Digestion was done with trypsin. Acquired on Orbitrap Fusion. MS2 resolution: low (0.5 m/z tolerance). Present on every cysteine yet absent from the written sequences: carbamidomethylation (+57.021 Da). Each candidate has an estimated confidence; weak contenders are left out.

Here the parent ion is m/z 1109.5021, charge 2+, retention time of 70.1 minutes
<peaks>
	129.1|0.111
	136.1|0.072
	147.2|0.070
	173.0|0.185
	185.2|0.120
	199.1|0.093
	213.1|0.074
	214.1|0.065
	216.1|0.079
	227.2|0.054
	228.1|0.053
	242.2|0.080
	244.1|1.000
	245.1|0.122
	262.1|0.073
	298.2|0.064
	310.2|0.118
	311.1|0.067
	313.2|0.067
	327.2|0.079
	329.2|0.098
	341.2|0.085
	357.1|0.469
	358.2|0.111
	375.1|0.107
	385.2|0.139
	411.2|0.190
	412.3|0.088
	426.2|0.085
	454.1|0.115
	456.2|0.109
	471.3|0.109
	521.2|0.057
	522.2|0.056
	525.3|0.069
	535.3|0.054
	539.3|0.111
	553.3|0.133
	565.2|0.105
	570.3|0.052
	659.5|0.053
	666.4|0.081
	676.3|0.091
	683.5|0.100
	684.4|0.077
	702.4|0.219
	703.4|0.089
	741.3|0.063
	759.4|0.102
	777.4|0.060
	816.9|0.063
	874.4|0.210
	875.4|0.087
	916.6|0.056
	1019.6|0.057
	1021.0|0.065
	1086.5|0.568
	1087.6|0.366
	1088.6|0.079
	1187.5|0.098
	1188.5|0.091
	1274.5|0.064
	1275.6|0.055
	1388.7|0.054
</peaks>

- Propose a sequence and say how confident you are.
  DGALVNLM(ox)NSTPDGDYQTYK [confident, 99%]

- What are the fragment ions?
  147.2 is y1 | 310.2 is y2 | 411.2 is y3 | 539.3 is y4 | 702.4 is y5 | 874.4 is y7 | 1086.5 is y9 | 1187.5 is y10 | 1274.5 is y11 | 1388.7 is y12 | 173.0 is b2 | 244.1 is b3 | 357.1 is b4 | 456.2 is b5 | 570.3 is b6 | 683.5 is b7 | 129.1 is y1-H2O | 759.4 is y13-H2O 2+ | 553.3 is b6-NH3 | 666.4 is b7-NH3 | 216.1 is a3 | 329.2 is a4 | 916.6 is a9 | 136.1 is Imm-Y | 358.2 is b4 M+1 | 703.4 is y5 M+1 | 875.4 is y7 M+1 | 1087.6 is y9 M+1 | 1188.5 is y10 M+1 | 1275.6 is y11 M+1

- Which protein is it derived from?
  Pyruvate dehydrogenase E1 component (aceE, A0R0B0), residues 337 to 356.